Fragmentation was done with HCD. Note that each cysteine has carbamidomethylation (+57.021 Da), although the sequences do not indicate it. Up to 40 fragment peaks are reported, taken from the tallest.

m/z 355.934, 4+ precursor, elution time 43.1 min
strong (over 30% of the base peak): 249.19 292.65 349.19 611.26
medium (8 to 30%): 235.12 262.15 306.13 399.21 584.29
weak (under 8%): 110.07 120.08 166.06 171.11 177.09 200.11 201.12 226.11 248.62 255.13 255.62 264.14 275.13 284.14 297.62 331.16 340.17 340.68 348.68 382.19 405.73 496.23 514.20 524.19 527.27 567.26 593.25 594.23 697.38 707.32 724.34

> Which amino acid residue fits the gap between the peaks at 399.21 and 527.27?
The match is glutamine (Q): gap 128.06, residue mass 128.06.

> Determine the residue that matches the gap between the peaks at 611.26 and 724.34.
The step is 113.08; leucine or isoleucine (L/I) has residue mass 113.08 and matches it.

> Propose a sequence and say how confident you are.
PHFNDILGQHSR
Est. probability: 0.99

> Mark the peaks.
110.07,imm H
120.08,imm F
171.11,int(LG)
200.11,y3++
235.12,b2
248.62,b4++
255.13,y4-H2O++
255.62,y4-NH3++
262.15,y2
264.14,y4++
284.14,y5-NH3++
292.65,y5++
297.62,b5-NH3++
306.13,b5++
340.68,y6-NH3++
349.19,y6++
382.19,b3
399.21,y3
405.73,y7++
496.23,b4
514.20,int(HFND)
527.27,y4
567.26,y5-NH3
584.29,y5
593.25,b5-H2O
594.23,b5-NH3
611.26,b5
697.38,y6
707.32,b6-NH3
724.34,b6

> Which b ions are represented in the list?
b2, b3, b4, b5 and b6.